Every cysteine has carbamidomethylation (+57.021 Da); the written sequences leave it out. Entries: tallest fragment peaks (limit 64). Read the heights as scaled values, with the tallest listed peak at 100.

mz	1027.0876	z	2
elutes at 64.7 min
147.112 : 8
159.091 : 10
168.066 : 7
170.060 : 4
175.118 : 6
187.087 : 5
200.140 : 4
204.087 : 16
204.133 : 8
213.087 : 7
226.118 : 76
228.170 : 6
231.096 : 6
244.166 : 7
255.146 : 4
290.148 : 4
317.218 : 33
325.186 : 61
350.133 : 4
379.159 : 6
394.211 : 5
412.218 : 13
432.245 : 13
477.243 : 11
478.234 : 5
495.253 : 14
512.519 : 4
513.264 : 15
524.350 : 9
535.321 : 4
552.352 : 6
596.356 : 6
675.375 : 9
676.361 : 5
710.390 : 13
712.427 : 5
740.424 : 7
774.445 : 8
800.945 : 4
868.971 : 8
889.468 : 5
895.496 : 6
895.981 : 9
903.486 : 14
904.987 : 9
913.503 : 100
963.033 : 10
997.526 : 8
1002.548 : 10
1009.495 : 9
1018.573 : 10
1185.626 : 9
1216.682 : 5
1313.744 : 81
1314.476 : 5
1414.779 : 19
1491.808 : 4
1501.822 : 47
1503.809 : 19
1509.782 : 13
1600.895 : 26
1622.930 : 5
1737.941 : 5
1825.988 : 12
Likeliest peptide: KVPQVSTPTLVEVSRS(fo)LGK [medium, 70%]; or KVPQVSTPTLVEVS(fo)RSLGK [very low, 20%]
Protein: Albumin (ALB, P02769)
Peak assignments, assuming the first:
147.112,y1
204.133,y2
317.218,y3
432.245,y4
675.375,y6
774.445,y7
903.486,y8
1002.548,y9
1216.682,y11
1313.744,y12
1414.779,y13
1501.822,y14
1600.895,y15
800.945,y15(2+)
1825.988,y17
913.503,y17(2+)
963.033,y18(2+)
228.170,b2
552.352,b5
740.424,b7
868.971,b16(2+)
904.987,y17-17(2+)
535.321,b5-17
524.350,a5
712.427,a7
1018.573,parent-17(2+)
226.118,internal PQ
325.186,internal VPQ
412.218,internal PQVS
513.264,internal PQVST

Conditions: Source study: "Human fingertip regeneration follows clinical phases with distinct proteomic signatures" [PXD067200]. The analysed material came from Homo sapiens. Experimental condition: material: wound fluid; clinical group: fingertip amputation wound; treatment: silicone finger cap. The protein sample was treated with trypsin for digestion. Spectrometer: Q Exactive HF.